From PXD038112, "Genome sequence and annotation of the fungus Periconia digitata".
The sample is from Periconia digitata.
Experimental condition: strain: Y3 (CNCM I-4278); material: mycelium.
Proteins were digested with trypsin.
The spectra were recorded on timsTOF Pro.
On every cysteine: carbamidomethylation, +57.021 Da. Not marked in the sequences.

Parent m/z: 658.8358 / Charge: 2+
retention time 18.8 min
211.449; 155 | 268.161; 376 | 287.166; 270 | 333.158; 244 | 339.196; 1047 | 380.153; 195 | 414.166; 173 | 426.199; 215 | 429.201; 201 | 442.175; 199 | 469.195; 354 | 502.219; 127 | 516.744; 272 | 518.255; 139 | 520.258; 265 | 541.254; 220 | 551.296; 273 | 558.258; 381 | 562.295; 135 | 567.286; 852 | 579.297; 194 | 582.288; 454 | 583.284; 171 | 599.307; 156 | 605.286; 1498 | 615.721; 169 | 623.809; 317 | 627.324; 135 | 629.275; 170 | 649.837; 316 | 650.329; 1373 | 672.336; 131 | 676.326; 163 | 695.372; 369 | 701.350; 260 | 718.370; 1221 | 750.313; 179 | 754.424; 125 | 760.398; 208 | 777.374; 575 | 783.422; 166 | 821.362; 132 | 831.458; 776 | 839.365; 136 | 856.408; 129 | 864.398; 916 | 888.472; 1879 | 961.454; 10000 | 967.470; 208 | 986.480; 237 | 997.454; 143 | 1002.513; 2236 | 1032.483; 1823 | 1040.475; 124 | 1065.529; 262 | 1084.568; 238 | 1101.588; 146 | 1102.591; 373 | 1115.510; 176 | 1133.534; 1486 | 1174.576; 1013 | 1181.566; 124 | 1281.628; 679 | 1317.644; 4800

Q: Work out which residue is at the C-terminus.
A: That is lysine (K).

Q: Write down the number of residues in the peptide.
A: The peptide has 14 residues.

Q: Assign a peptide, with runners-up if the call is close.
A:
- SGAVNGLLSGENAK	99%

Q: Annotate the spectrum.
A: 429.201 b5, 469.195 b6-NH3, 518.255 y5, 551.296 y11(2+), 582.288 b7-NH3, 599.307 b7, 605.286 y6, 649.837 p-H2O(2+), 650.329 p-NH3(2+), 695.372 b8-NH3, 701.350 y7-NH3, 718.370 y7, 831.458 y8, 888.472 y9, 967.470 b11-H2O, 1002.513 y10, 1084.568 y11-NH3, 1101.588 y11
Probably co-isolated: AITAPSTDSIDAR/2 at m/z 659.33, with 676.326 y6, 777.374 y7, 864.398 y8, 961.454 y9, 1133.534 y11